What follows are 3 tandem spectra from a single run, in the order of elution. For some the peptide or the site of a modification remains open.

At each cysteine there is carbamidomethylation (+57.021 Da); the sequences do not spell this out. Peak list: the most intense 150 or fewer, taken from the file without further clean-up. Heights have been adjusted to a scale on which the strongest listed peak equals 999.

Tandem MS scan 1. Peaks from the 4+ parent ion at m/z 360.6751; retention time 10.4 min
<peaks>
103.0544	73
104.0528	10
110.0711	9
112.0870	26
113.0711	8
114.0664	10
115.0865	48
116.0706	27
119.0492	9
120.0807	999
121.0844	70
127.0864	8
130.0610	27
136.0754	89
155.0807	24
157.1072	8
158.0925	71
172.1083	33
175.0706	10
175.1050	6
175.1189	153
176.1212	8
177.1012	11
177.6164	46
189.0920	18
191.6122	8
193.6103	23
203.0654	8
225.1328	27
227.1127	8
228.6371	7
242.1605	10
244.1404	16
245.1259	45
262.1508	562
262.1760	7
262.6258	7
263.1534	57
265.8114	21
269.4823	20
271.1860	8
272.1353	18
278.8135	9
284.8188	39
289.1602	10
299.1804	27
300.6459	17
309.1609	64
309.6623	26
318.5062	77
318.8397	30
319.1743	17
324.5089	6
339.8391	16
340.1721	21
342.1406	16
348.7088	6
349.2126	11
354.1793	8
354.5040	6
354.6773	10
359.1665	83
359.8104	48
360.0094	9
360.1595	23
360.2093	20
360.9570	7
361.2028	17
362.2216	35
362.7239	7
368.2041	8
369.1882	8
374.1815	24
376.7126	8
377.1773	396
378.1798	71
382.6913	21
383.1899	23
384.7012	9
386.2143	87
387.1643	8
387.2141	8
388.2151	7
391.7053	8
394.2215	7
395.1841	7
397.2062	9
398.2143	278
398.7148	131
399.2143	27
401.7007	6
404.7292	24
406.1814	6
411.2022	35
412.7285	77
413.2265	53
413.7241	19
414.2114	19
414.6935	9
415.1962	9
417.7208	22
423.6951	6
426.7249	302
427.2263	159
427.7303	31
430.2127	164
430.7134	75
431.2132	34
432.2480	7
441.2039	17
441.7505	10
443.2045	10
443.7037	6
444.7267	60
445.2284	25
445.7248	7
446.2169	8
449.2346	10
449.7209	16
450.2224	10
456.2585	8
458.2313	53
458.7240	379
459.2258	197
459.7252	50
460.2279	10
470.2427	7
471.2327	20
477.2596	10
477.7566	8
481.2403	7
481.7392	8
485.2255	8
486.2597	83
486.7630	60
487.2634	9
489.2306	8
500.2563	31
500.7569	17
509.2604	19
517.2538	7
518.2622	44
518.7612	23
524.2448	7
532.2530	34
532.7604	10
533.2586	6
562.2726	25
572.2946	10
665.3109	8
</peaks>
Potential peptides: {"GR(+28.03)GM(+15.99)GR(+28.03)GDGFDSR": "85%"}
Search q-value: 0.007 | Taxon: Homo sapiens
Fragment ions:
* 120.0807 = Imm-F
* 262.1508 = y(2)
* 377.1773 = y(3)
* 458.7240 = b(9)^2+
* 459.2258 = b(9)^2+ isotope
* 430.2127 = b(8)^2+
* 175.1189 = y(1)
* 359.1665 = y(3)-18
* 430.7134 = b(8)^2+ isotope
* 378.1798 = y(3) isotope
* 158.0925 = y(1)-17
* 121.0844 = Imm-F isotope
* 263.1534 = y(2) isotope
* 459.7252 = b(9)^2+ 2nd isotope
* 245.1259 = y(2)-17
* 532.2530 = b(10)^2+
* 431.2132 = b(8)^2+ 2nd isotope
* 225.1328 = b(2)-17
* 299.1804 = b(3)
* 112.0870 = Imm-R-17
* 414.2114 = GR(+28.03)GD internal
* 189.0920 = y(3)^2+
* 244.1404 = y(2)-18
* 449.7209 = b(9)-18^2+
* 450.2224 = b(9)-18^2+ isotope
* 104.0528 = Imm-M
* 175.0706 = DS-28 internal
* 460.2279 = b(9)^2+ 3rd isotope
* 242.1605 = b(2)
* 157.1072 = y(1)-18
* 446.2169 = b(4)
* 271.1860 = a(3)
* 203.0654 = DS internal
* 113.0711 = b(2)-17^2+
* 485.2255 = b(5)-18
* 176.1212 = y(1) isotope
* 262.6258 = y(4)^2+
* 524.2448 = y(4)

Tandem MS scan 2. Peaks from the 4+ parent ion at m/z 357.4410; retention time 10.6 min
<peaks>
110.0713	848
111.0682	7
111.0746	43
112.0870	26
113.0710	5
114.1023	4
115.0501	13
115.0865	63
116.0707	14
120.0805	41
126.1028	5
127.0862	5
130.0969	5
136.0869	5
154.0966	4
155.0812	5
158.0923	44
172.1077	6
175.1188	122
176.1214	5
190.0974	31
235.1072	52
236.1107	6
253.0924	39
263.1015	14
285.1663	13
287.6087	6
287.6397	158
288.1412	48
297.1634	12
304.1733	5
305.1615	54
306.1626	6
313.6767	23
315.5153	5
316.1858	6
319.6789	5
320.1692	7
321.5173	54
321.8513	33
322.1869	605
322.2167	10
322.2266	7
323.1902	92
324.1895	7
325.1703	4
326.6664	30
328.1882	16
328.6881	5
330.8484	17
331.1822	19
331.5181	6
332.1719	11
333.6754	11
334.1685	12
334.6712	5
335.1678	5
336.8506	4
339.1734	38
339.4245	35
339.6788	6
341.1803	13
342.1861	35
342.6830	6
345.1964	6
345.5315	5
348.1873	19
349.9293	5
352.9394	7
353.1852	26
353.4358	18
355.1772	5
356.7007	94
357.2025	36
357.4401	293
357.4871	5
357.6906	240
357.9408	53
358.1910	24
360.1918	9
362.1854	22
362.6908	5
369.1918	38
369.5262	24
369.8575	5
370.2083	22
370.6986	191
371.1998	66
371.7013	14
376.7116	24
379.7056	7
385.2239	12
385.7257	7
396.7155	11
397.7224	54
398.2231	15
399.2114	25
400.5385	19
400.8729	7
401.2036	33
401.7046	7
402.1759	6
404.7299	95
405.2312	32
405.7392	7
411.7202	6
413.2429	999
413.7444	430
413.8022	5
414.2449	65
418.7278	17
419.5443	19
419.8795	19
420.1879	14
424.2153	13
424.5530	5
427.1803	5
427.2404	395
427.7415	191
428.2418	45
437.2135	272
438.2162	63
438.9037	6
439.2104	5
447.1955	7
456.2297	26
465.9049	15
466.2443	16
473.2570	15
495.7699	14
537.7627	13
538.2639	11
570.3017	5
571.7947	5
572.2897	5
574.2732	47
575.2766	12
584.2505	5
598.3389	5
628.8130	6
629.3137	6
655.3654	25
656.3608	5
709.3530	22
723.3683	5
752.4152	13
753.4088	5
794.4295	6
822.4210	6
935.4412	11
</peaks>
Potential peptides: {"R(+14.02)GGGGGR(+14.02)GGLHDFR": "85%"}
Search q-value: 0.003 | Taxon: Homo sapiens
Fragment ions:
* 110.0713 = Imm-H
* 322.1869 = y(2)
* 427.2404 = b(10)^2+
* 357.4401 = precursor^4+
* 437.2135 = y(3)
* 357.6906 = precursor^4+ isotope
* 370.6986 = b(9)^2+
* 427.7415 = b(10)^2+ isotope
* 287.6397 = y(4)^2+
* 175.1188 = y(1)
* 323.1902 = y(2) isotope
* 371.1998 = b(9)^2+ isotope
* 438.2162 = y(3) isotope
* 305.1615 = y(2)-17
* 357.9408 = precursor^4+ 2nd isotope
* 235.1072 = DF-28 internal
* 288.1412 = y(4)^2+ isotope
* 574.2732 = y(4)
* 428.2418 = b(10)^2+ 2nd isotope
* 158.0923 = y(1)-17
* 111.0746 = Imm-H isotope
* 120.0805 = Imm-F
* 253.0924 = HD internal
* 369.1918 = b(12)^3+
* 342.1861 = b(4)
* 401.2036 = y(7)^2+
* 456.2297 = b(6)
* 112.0870 = Imm-R-17
* 353.1852 = precursor-17^4+
* 399.2114 = b(5)
* 358.1910 = precursor^4+ 3rd isotope
* 369.5262 = b(12)^3+ isotope
* 313.6767 = b(7)^2+
* 362.1854 = b(9)-17^2+
* 400.5385 = y(12)^3+
* 331.1822 = b(11)^3+ isotope
* 419.8795 = y(13)^3+ isotope
* 419.5443 = y(13)^3+
* 353.4358 = precursor-17^4+ isotope
* 418.7278 = b(10)-17^2+
* 330.8484 = b(11)^3+
* 371.7013 = b(9)^2+ 2nd isotope
* 495.7699 = b(11)^2+
* 420.1879 = y(3)-17
* 263.1015 = DF internal
* 115.0501 = GG internal
* 285.1663 = b(3)
* 575.2766 = y(4) isotope
* 333.6754 = b(8)-17^2+
* 401.7046 = y(7)^2+ isotope
* 352.9394 = precursor-18^4+
* 400.8729 = y(12)^3+ isotope
* 629.3137 = y(13)^2+ isotope
* 236.1107 = DF-28 internal isotope
* 628.8130 = y(13)^2+
* 331.5181 = b(11)^3+ 2nd isotope
* 306.1626 = y(2)-17 isotope
* 362.6908 = b(9)-17^2+ isotope
* 723.3683 = b(9)-17
* 571.7947 = y(11)^2+
* 369.8575 = b(12)^3+ 2nd isotope
* 176.1214 = y(1) isotope

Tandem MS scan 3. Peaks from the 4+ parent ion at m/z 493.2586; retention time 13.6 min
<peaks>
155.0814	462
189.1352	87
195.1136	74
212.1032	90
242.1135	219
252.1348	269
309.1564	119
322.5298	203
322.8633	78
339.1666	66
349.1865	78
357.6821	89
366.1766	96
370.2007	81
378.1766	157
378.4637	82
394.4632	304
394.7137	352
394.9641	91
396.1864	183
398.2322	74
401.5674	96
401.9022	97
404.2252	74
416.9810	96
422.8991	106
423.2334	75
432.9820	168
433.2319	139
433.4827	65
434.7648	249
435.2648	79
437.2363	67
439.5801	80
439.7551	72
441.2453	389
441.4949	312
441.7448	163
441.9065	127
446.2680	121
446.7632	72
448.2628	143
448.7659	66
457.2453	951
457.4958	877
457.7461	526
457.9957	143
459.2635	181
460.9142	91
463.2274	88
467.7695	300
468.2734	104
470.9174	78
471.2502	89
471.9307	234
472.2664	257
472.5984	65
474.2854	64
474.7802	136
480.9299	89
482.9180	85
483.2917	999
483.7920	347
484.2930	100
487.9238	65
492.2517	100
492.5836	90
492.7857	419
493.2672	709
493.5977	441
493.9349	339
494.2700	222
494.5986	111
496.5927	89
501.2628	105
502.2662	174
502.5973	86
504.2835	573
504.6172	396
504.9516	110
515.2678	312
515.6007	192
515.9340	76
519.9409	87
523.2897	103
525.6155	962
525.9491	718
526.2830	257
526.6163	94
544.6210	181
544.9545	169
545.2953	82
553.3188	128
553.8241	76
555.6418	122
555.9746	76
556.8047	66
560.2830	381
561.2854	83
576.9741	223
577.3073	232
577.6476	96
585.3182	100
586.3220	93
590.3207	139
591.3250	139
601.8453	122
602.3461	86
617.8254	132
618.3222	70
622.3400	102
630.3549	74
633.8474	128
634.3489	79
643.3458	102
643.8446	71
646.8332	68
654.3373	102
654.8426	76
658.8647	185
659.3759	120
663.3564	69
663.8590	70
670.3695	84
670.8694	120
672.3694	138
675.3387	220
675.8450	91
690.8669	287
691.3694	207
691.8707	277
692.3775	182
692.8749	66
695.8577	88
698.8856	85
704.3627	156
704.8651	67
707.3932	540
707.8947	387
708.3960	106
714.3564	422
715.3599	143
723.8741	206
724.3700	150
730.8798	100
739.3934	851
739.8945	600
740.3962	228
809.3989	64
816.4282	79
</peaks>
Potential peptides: {"SGPPGPPGGPGM(+15.99)PPGGR(+28.03)GR(+28.03)GR": "70%", "SGPPGPPGGPGM(+15.99)PPGGR(+28.03)GRGR(+28.03)": "5%", "SGPPGPPGGPGM(+15.99)PPGGRGR(+28.03)GR(+28.03)": "5%"}
The site of the modification is ambiguous.
Fragment ions, assuming the first:
* 483.2917 = y(9)^2+
* 525.6155 = y(16)^3+
* 457.2453 = y(19)^4+
* 457.4958 = y(19)^4+ isotope
* 739.3934 = y(15)^2+
* 525.9491 = y(16)^3+ isotope
* 739.8945 = y(15)^2+ isotope
* 707.3932 = y(15)-64^2+
* 457.7461 = y(19)^4+ 2nd isotope
* 707.8947 = y(15)-64^2+ isotope
* 483.7920 = y(9)^2+ isotope
* 690.8669 = y(14)^2+
* 691.8707 = y(14)^2+ 2nd isotope
* 252.1348 = GPP internal
* 526.2830 = y(16)^3+ 2nd isotope
* 434.7648 = y(8)^2+
* 577.3073 = y(18)^3+ isotope
* 740.3962 = y(15)^2+ 2nd isotope
* 576.9741 = y(18)^3+
* 242.1135 = b(3)
* 691.3694 = y(14)^2+ isotope
* 322.5298 = y(9)^3+
* 658.8647 = y(14)-64^2+
* 396.1864 = b(5)
* 692.3775 = y(14)^2+ 3rd isotope
* 544.6210 = y(17)^3+
* 544.9545 = y(17)^3+ isotope
* 432.9820 = y(18)^4+
* 378.1766 = b(5)-18
* 457.9957 = y(19)^4+ 3rd isotope
* 433.2319 = y(18)^4+ isotope
* 474.7802 = y(9)-17^2+
* 553.3188 = y(11)-64^2+
* 633.8474 = y(12)^2+
* 441.9065 = y(13)^3+
* 601.8453 = y(12)-64^2+
* 309.1564 = GPPG internal
* 422.8991 = y(12)^3+
* 708.3960 = y(15)-64^2+ 2nd isotope
* 585.3182 = y(11)^2+
* 730.8798 = y(15)-17^2+
* 484.2930 = y(9)^2+ 2nd isotope
* 366.1766 = PGGPG internal
* 526.6163 = y(16)^3+ 3rd isotope
* 460.9142 = y(14)^3+
* 212.1032 = PGG internal
* 463.2274 = PGPPGG internal
* 602.3461 = y(12)-64^2+ isotope
* 634.3489 = y(12)^2+ isotope
* 435.2648 = y(8)^2+ isotope
* 816.4282 = y(17)^2+
* 349.1865 = PPGP internal
* 322.8633 = y(9)^3+ isotope
* 553.8241 = y(11)-64^2+ isotope
* 423.2334 = y(12)^3+ isotope
* 339.1666 = b(4)
* 556.8047 = y(10)^2+
* 433.4827 = y(18)^4+ 2nd isotope

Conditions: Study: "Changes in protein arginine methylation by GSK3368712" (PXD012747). The specimen is from Homo sapiens. enzyme=trypsin. Fragmentation by HCD.